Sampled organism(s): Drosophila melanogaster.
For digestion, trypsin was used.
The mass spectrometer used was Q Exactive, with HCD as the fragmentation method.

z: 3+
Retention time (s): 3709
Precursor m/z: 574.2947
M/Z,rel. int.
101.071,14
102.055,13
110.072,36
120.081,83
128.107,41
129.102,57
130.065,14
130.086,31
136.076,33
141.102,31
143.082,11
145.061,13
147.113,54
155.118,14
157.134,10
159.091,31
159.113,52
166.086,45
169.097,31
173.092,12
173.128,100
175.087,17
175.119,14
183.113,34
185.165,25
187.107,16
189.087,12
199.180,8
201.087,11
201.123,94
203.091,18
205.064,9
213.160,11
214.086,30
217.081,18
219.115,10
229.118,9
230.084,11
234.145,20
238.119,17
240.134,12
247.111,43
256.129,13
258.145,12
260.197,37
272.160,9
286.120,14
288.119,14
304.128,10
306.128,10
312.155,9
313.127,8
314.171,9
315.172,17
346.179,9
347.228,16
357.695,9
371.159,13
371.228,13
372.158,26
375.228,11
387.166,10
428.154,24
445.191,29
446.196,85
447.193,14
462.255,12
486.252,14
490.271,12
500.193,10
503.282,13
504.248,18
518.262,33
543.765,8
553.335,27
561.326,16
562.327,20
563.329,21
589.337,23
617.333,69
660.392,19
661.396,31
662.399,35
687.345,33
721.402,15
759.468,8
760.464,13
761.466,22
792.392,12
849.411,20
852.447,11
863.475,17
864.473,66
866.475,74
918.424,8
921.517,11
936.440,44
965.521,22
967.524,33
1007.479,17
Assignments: 147.113 = y1, 260.197 = y2, 375.228 = y3, 503.282 = y4, 792.392 = y6, 849.411 = y7, 936.440 = y8, 1007.479 = y9, 247.111 = b2, 346.179 = b3, 504.248 = b5, 617.333 = b6, 129.102 = y1-H2O, 130.086 = y1-NH3, 486.252 = y4-NH3, 687.345 = y5-H2O, 918.424 = y8-H2O, 543.765 = y10-H2O 2+, 183.113 = b2-CH4SO, 553.335 = b6-CH4SO, 219.115 = a2, 589.337 = a6, 238.119 = internal PAS-H2O, 240.134 = internal VTG-H2O, 256.129 = internal PAS, 258.145 = internal VTG, 272.160 = internal TGL, 371.228 = internal VTGL, 101.071 = immonium Q, 159.091 = immonium W
Possible identities:
* VM(+15.99)VTGLPASGSW(+15.99)QDLK, 0.40